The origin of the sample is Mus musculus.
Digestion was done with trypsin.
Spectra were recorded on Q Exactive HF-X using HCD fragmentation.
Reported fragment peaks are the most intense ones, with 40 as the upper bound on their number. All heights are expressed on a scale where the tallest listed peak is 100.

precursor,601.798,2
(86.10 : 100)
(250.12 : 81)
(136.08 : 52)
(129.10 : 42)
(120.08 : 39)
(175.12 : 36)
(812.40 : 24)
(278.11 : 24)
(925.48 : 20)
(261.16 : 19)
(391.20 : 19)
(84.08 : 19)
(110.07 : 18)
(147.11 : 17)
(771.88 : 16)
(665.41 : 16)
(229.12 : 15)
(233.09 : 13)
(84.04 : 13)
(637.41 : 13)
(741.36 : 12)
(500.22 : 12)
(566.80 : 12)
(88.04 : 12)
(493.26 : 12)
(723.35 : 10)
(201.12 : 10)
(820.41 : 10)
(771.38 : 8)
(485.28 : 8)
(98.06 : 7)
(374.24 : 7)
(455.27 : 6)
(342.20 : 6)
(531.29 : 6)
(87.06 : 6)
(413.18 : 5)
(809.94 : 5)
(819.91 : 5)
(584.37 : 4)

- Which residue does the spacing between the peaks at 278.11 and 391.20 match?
  Gap: 113.09 | Match: leucine or isoleucine (L/I) | Residue mass: 113.08

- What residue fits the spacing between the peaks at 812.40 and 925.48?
  They sit 113.08 apart, and that matches leucine or isoleucine (L/I) (residue mass 113.08).

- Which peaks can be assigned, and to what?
  147.11 = y1 +K | 250.12 = y2 +C | 413.18 = y3 +Y | 500.22 = y4 +S | 741.36 = y6 +LQ | 812.40 = y7 +A | 925.48 = y8 +L | 278.11 = b2 +NY | 391.20 = b3 +L | 129.10 = y1-18 | 233.09 = y2-17 | 723.35 = y6-18 | 87.06 = a1 | 84.04 = Imm-Q-17 | 84.08 = Imm-K-17 | 86.10 = Imm-L/I | 136.08 = Imm-Y

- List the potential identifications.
  NYLALQSYCK
Match probability: 99%

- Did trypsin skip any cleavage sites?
  Count: 0.

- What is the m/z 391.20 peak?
  Peak at m/z 391.20, assigned b3: the first 3 residues (NYL), charge 1+.

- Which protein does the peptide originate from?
  PHD finger protein 14 (Phf14, Q9D4H9), residues 503 to 512.

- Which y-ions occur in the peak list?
  y1, y2, y3, y4, y6, y7 and y8.